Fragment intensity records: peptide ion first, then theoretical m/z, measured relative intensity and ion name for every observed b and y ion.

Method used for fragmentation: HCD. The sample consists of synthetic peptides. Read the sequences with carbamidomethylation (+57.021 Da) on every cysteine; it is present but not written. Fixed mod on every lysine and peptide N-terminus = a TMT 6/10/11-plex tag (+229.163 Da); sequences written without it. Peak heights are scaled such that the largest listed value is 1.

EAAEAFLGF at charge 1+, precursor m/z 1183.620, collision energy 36
223.1077 0.010 y2
359.2128 0.320 b1
430.2499 0.360 b2
501.2870 0.410 b3
630.3297 1.000 b4
701.3668 0.790 b5
848.4351 0.300 b6
961.5192 0.050 b7
1018.5406 0.030 b8

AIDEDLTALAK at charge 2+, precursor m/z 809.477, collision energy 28
301.2073 0.450 b1
376.2757 0.640 y1
414.2914 0.380 b2
447.3128 0.550 y2
529.3184 1.000 b3
560.3969 0.290 y3
631.4340 0.230 y4
658.3609 0.160 b4
659.3768 0.030 y10++
732.4817 0.230 y5
773.3879 0.650 b5
845.5658 0.500 y6
886.4719 0.170 b6
960.5927 0.110 y7
987.5196 0.110 b7
1058.5568 0.120 b8
1089.6353 0.350 y8
1171.6407 0.150 b9
1204.6622 0.150 y9
1317.7463 0.090 y10

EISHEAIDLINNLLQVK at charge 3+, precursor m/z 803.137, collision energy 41
348.6975 0.280 b4++
359.2128 0.070 b1
376.2757 0.350 y1
413.2188 0.670 b5++
448.7374 0.660 b6++
472.2969 0.080 b2
475.3441 0.260 y2
505.2794 0.090 b7++
559.3289 0.240 b3
562.7929 1.000 b8++
603.4027 0.220 y3
619.3349 0.100 b9++
675.8770 0.010 b10++
696.3878 0.130 b4
716.4868 0.200 y4
732.8984 0.020 b11++
825.4304 0.100 b5
829.5709 0.040 y5
896.4675 0.090 b6
943.6138 0.020 y6
1009.5516 0.030 b7
1057.6567 0.040 y7
1124.5785 0.070 b8
1237.6626 0.020 b9

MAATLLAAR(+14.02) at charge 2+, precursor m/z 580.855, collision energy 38
189.1346 1.000 y1
260.1717 0.050 y2
331.2088 0.050 y3
361.2107 0.450 b1
432.2478 0.230 b2
444.2929 0.060 y4
503.2849 0.220 b3
557.3770 0.080 y5
604.3326 0.520 b4
658.4246 0.100 y6
717.4167 0.860 b5
729.4617 0.220 y7
800.4988 0.480 y8
830.5007 0.400 b6
901.5378 0.340 b7
972.5750 0.120 b8

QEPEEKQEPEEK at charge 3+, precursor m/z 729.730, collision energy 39
358.2288 0.364 b1
376.2757 0.424 y1
487.2714 0.697 b2
505.3183 0.273 y2
600.3373 0.182 b6++
664.3665 0.364 b7++
673.3900 0.242 y7++
713.3668 0.121 b4
728.8878 0.606 b8++
731.4137 1.000 y4
737.9113 0.121 y8++
841.9355 0.121 b10++
850.9590 0.727 y10++
860.4563 0.242 y5
915.4803 0.212 y11++
988.5148 0.091 y6

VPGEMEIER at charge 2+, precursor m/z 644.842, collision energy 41
175.1190 0.800 y1
304.1616 0.100 y2
329.2386 0.720 b1
339.1680 0.050 y5++
417.2456 0.260 y3
426.2914 0.010 b2
480.7264 0.020 y8++
483.3128 0.040 b3
546.2882 0.060 y4
612.3555 0.330 b4
677.3287 0.250 y5
743.3959 0.160 b5
806.3713 0.050 y6
863.3928 0.160 y7
872.4385 0.240 b6
960.4455 1.000 y8
985.5226 0.020 b7

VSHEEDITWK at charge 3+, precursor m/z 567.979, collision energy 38
277.1684 0.220 b3++
329.2386 0.160 b1
341.6897 0.310 b4++
376.2757 0.400 y1
406.2110 0.250 b5++
416.2707 0.150 b2
463.7245 1.000 b6++
520.2665 0.020 b7++
553.3296 0.220 b3
562.3550 0.350 y2
570.7903 0.020 b8++
663.4027 0.370 y3
682.3721 0.050 b4
776.4868 0.060 y4
811.4147 0.020 b5
891.5137 0.040 y5
926.4417 0.120 b6
1020.5563 0.020 y6
1039.5258 0.010 b7